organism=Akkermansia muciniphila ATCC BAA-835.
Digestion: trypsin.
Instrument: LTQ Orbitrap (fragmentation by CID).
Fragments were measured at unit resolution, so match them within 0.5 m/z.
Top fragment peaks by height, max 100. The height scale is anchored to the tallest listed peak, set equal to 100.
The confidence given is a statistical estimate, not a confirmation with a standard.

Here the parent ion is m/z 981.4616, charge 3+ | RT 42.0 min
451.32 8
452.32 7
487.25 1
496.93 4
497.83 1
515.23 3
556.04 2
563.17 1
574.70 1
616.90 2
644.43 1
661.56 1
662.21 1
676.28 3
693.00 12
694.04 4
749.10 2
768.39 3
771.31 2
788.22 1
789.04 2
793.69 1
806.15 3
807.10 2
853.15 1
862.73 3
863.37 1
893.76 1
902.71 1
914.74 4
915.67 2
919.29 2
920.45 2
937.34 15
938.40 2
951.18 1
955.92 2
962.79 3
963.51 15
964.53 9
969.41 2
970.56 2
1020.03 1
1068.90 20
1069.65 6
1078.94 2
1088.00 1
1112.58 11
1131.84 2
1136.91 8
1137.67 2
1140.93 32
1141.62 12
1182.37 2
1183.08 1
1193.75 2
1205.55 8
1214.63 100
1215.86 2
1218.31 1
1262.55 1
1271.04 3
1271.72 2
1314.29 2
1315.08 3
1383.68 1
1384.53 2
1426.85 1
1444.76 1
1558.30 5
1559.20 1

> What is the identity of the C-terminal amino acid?
It is arginine (R).

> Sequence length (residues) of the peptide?
The peptide is 26 residues long.

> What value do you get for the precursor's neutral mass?
The neutral mass is 2941.363 Da, from (m/z − 1.00728) × 3.

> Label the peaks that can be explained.
y6 768.39 | y11(2+) 693.00 | y14(2+) 862.73 | y15(2+) 920.45 | y18(2+) 1068.90 | y19(2+) 1112.58 | y20(2+) 1140.93 | y21(2+) 1214.63 | y22(2+) 1271.04 | y24(3+) 914.74 | b5 515.23 | y21-18(2+) 1205.55

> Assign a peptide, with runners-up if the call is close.
AENSIFGSPEADNLLPKDEFPDYAM[+15.9949]R
ID confidence: 0.99